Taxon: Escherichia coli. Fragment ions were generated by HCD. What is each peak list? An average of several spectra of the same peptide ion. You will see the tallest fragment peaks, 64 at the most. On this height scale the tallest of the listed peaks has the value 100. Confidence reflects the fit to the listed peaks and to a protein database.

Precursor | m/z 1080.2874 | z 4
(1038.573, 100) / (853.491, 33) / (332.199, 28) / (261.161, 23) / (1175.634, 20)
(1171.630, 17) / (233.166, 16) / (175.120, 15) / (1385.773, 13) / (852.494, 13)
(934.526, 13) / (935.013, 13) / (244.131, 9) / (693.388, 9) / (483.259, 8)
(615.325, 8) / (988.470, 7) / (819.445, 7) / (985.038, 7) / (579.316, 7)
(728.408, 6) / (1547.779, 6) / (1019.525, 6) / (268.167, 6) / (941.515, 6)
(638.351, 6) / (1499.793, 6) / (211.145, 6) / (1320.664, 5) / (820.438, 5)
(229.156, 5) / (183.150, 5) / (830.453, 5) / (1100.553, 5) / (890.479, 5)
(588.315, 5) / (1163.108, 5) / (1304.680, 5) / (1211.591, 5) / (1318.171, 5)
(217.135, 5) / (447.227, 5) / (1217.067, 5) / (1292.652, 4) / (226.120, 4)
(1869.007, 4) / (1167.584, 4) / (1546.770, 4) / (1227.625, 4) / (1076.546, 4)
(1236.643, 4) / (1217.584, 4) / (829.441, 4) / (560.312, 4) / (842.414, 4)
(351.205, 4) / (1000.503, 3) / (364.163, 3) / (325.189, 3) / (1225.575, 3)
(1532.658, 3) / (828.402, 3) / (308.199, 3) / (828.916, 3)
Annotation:
* 175.12 = y1 +R
* 615.33 = y6
* 728.41 = y7 +I
* 941.52 = y9 +NV
* 1038.57 = y10 +P
* 1175.63 = y11 +H
* 588.32 = y11 2+
* 1385.77 = y13 +PL
* 693.39 = y13 2+
* 1869.01 = y18
* 935.01 = y18 2+
* 1236.64 = y23 2+
* 1318.17 = y24 2+ +Y
* 1100.55 = y30 3+
* 261.16 = b2 +LF
* 332.20 = b3 +A
* 560.31 = b5 +LD
* 819.45 = b7 +KM
* 890.48 = b8 +A
* 1019.53 = b9 +E
* 1076.55 = b10 +G
* 1320.66 = b12 +PF
* 1546.77 = b14 +PE
* 842.41 = b15 2+ +H
* 988.47 = b17 2+ +YE
* 1225.58 = b21 2+
* 579.32 = y11-H2O 2+
* 1163.11 = y22-H2O 2+
* 1227.63 = y23-H2O 2+
* 1217.07 = b21-NH3 2+
* 233.17 = a2
* 183.15 = internal PL-CO
* 211.15 = internal PL
* 244.13 = internal DK
* 268.17 = internal PLG
* 364.16 = internal PEH
* 447.23 = internal FALD
* 820.44 = b7 isotope
* 1217.58 = b21-NH3 2+ isotope
* 1547.78 = b14 isotope
Sequence: LFALDKMAEGPFPEHYEPFETPLGTN(deam)PLHPNVISNPAAR
Match confidence: 99%
Chemical formula: C198H293N49O58S | Share of listed intensity explained: 71% | Bonds covered: 20 of 38 | Protein: Formate dehydrogenase-O major subunit (fdoG, P32176) | Protein positions: 836-874 | Order not fixed by the main ion series: L1-F2, L4-D5, K6-M7, P11-F12, P13-E14, P18-T21, P22-N26, P27-L28, N31-V32, S34-A38